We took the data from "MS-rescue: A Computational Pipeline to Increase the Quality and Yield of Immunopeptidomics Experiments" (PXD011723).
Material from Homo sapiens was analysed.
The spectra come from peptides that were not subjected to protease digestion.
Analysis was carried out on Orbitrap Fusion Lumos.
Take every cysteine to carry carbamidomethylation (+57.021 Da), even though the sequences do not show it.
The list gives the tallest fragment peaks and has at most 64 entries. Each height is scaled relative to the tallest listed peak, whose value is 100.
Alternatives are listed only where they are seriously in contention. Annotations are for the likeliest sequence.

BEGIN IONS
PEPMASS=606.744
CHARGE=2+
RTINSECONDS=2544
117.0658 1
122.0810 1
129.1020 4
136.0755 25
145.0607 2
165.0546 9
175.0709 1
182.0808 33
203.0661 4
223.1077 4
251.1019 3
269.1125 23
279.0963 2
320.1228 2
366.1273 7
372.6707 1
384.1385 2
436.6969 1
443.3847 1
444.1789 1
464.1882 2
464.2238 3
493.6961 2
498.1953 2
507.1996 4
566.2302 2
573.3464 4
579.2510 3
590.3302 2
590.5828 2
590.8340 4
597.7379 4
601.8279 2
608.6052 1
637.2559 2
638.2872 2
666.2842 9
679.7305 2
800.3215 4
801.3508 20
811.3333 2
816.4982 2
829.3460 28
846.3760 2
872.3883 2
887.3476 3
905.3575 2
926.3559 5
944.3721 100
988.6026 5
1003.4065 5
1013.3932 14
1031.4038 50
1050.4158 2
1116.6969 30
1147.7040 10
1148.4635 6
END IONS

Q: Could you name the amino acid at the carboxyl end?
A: Tyrosine [Y].

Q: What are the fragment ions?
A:
y1: 182.0808
y2: 269.1125
y3: 384.1385
y7: 905.3575
b2: 145.0607
b4: 464.2238
b5: 579.2510
b6: 666.2842
b7: 829.3460
b8: 944.3721
b9: 1031.4038
y2-H2O: 251.1019
y3-H2O: 366.1273
y7-H2O: 887.3476
y7-H2O++: 444.1789
y8-H2O: 1050.4158
b7-H2O: 811.3333
b8-H2O: 926.3559
b9-H2O: 1013.3932
b9-H2O++: 507.1996
a2: 117.0658
a6: 638.2872
a7: 801.3508
a9: 1003.4065
prec-H2O++: 597.7379
int DS-CO: 175.0709
int DS: 203.0661
int YD: 279.0963
imm Y: 136.0755

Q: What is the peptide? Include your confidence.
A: {"GSYRDSYDSY": "99%"}

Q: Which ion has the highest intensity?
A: That peak, m/z 944.3721, is b8: the first 8 residues (GSYRDSYD), charge 1+.

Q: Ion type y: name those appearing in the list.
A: y1, y2, y3 and y7.